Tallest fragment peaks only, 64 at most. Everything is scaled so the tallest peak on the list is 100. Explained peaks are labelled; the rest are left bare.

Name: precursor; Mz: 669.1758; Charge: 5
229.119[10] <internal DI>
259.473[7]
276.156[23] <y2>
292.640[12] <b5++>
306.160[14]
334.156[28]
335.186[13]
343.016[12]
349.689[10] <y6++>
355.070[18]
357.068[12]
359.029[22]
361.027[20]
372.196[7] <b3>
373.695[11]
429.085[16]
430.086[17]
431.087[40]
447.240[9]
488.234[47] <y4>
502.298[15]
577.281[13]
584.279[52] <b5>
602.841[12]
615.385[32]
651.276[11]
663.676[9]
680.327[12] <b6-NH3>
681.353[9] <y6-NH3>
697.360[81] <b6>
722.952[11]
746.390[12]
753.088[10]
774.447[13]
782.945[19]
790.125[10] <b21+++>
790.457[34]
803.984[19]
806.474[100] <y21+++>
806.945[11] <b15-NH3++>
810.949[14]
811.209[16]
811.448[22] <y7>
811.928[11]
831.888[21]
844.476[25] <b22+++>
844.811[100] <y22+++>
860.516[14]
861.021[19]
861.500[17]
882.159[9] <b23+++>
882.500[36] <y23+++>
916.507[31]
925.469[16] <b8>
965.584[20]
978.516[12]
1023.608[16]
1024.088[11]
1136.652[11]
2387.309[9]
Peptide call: TNRPDIIDPAILRPGRLDQLIYIPLPDEK 0.90
Modifications: none | Elemental formula: C151H249N41O44 | Precursor error: -2.4 ppm | Explained intensity: 47% | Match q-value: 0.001 | Cleavage: one end was not made by the enzyme | Order not shown by the fragments: T1-R3, P4-D5, P9-I21, P24-L25, P26-D27, E28-K29

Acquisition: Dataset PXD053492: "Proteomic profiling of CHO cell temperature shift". organism=Cricetulus griseus. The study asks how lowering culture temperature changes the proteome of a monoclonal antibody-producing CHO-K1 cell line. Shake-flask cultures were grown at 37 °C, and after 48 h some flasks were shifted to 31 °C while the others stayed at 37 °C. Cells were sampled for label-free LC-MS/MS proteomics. Sample conditions: strain: CHO-K1 (monoclonal antibody producing); material: cells; medium: SFM-II; treatment: 37 °C (no shift). Peptides were generated by digestion with trypsin. Mass spectrometer Orbitrap Eclipse, fragmentation HCD.